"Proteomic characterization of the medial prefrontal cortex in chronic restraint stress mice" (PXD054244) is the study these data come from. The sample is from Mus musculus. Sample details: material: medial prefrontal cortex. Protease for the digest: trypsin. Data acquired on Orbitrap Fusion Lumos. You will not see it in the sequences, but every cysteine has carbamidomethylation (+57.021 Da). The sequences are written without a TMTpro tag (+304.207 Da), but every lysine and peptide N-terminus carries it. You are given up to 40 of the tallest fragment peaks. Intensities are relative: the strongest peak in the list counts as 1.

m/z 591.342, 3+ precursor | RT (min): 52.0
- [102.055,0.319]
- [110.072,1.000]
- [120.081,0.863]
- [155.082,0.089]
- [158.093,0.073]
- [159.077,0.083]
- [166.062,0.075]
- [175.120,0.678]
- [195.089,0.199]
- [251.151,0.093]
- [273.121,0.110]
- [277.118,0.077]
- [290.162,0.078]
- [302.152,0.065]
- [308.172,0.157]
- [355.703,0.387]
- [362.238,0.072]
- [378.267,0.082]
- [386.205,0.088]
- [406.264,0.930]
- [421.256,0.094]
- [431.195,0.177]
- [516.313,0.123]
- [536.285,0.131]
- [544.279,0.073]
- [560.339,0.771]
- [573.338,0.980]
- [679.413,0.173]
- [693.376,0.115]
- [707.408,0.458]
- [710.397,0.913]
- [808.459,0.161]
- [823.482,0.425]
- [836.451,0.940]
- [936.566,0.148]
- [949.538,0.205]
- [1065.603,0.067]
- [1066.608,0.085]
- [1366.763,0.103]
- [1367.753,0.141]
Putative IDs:
- TPGFEIIHGLLDR - almost certain, 99%
Modifications: only the fixed ones; Matched intensity: 95%; Bond coverage: 9 of 12; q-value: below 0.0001; Organism: Mus musculus; Stretches of unproven order: P2-G3, L10-D12
Fragment ions:
mz,ion
102.06,E immonium
110.07,H immonium
120.08,F immonium
155.08,int(PG)
158.09,y1-NH3
175.12,y1
195.09,int(HG)
251.15,int(IH)
273.12,y2-NH3
277.12,int(FE)
302.15,int(PGF)
308.17,int(IHG)
355.70,y6(2+)
378.27,a1
386.21,y3-NH3
406.26,b1
421.26,int(IIHG)
431.20,int(PGFE)
516.31,y4
544.28,int(PGFEI)
560.34,b3
573.34,y5
679.41,a4
693.38,y6-NH3
707.41,b4
710.40,y6
808.46,a5
823.48,y7
836.45,b5
936.57,y8
949.54,b6
1065.60,y9
1066.61,y9 iso1
1366.76,y12